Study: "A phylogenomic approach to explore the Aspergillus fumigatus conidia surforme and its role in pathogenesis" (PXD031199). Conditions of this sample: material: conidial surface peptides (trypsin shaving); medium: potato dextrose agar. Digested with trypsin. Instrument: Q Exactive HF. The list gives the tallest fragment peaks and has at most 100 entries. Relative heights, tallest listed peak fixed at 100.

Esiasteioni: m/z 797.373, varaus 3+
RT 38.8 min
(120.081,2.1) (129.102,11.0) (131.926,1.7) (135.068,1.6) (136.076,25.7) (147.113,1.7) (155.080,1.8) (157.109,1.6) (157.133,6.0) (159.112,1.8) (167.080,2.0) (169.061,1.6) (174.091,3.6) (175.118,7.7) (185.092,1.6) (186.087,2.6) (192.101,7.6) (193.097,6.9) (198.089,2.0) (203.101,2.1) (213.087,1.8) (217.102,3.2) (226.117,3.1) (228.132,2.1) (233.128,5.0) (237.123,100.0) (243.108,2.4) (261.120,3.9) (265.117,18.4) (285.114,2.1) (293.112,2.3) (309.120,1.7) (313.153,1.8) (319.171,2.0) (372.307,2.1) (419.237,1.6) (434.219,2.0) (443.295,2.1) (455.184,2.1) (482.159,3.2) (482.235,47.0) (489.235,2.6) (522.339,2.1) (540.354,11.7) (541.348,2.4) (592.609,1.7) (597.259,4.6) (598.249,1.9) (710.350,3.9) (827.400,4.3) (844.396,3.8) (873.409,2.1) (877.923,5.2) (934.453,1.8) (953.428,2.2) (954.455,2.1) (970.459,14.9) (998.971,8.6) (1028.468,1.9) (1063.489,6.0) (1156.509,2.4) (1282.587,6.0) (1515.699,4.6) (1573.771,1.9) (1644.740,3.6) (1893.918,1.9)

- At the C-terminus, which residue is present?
  It is arginine (R).

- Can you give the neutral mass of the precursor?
  2389.097 Da, which is the difference m/z − 1.00728 multiplied by 3.

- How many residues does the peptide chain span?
  The peptide has 21 residues.

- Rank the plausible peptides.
    TYEGGQTSQRPSQPYIDYGSR	0.99

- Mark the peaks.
  imm. Y = 136.076, y1-H2O = 157.109, internal-PS-H2O = 167.080, y1 = 175.118, internal-PS = 185.092, internal-GQ = 186.087, internal-QP = 226.117, internal-PY-CO = 233.128, a2 = 237.123, internal-GGQ = 243.108, internal-PY = 261.120, b2 = 265.117, internal-YE = 293.112, y3 = 319.171, y4 = 482.235, internal-PYID = 489.235, y5 = 597.259, y6 = 710.350, y14++ = 827.400, y7 = 873.409, y15++ = 877.923, y8-NH3 = 953.428, y8 = 970.459, y18++ = 998.971, y19++ = 1063.489

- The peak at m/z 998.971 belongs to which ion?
  mz=998.971; ion=y18++; description=the last 18 residues (GGQTSQRPSQPYIDYGSR), charge 2+

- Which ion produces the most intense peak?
  m/z 237.123 = a2; the first 2 residues (TY), charge 1+, minus CO.

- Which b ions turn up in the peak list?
  b2.